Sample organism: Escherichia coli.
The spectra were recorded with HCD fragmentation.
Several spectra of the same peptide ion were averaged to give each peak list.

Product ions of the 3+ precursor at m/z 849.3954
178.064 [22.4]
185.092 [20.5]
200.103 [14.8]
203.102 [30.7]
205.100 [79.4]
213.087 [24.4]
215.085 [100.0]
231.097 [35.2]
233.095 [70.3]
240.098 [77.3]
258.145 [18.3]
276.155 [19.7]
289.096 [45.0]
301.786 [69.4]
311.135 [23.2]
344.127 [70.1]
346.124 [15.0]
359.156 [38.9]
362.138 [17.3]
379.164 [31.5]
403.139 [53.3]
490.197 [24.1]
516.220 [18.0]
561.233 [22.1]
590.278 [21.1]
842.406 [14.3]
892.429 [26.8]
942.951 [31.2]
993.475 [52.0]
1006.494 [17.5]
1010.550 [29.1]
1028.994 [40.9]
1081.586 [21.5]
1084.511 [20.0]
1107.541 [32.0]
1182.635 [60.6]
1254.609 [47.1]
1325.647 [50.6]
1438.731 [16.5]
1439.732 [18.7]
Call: MTEQATTTDELAFTRPYGEQEK
Est. probability: 99%
Other candidates: none
Explained intensity: 68%
Bond coverage: 13 of 21
Source protein: Malate synthase A (aceB, P08997)
Position in protein: 1-22
Organism: Escherichia coli
Order not shown by the fragments: M1-T2, T8-E10, R15-Y17, G18-Q20, E21-K22
Fragment ions: 276.155: y2, 590.278: y5, 1006.494: y8, 1107.541: y9, 1254.609: y10, 1325.647: y11, 1438.731: y12, 892.429: y15++, 942.951: y16++, 993.475: y17++, 1028.994: y18++, 233.095: b2, 362.138: b3, 490.197: b4, 561.233: b5, 258.145: y2-H2O, 1084.511: y19-NH3++, 215.085: b2-H2O, 344.127: b3-H2O, 205.100: a2, 185.092: int. TT-H2O, 200.103: int. QA, 203.102: int. TT, 213.087: int. TE-H2O, 231.097: int. TE, 346.124: int. TDE, 359.156: int. TEQ, 1439.732: y12 13C